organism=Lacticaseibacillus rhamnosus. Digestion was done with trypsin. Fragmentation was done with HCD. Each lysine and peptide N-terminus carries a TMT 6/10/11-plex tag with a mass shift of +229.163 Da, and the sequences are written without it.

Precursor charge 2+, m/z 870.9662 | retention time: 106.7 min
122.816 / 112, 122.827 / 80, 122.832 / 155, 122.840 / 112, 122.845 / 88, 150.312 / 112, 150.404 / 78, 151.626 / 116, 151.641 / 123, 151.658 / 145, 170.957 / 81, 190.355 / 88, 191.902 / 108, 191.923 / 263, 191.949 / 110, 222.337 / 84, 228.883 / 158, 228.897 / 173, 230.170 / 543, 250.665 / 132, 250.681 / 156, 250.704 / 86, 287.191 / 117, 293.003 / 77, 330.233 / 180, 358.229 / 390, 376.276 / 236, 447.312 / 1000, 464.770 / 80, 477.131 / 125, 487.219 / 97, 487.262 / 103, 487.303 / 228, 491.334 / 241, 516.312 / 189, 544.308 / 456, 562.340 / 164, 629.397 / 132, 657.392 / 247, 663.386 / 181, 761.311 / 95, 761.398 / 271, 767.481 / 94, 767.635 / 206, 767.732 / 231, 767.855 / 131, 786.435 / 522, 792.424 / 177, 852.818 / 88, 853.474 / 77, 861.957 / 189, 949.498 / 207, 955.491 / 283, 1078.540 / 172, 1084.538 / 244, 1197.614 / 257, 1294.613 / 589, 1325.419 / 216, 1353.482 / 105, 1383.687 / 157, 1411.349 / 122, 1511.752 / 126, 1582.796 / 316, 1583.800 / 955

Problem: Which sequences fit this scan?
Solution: GAWLEYETDAK
Assignment confidence: very strong, 99%

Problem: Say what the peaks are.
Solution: whole tag 230.170 | b1 287.191 | a2 330.233 | b2 358.229 | y1 376.276 | y2 447.312 | a3 516.312 | b3 544.308 | y3 562.340 | a4 629.397 | b4 657.392 | y4 663.386 | b5 786.435 | y5 792.424 | p-H2O++ 861.957 | b6 949.498 | y6 955.491 | b7 1078.540 | y7 1084.538 | y8 1197.614 | b9 1294.613 | y9 1383.687

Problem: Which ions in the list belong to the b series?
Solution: b1, b2, b3, b4, b5, b6, b7 and b9.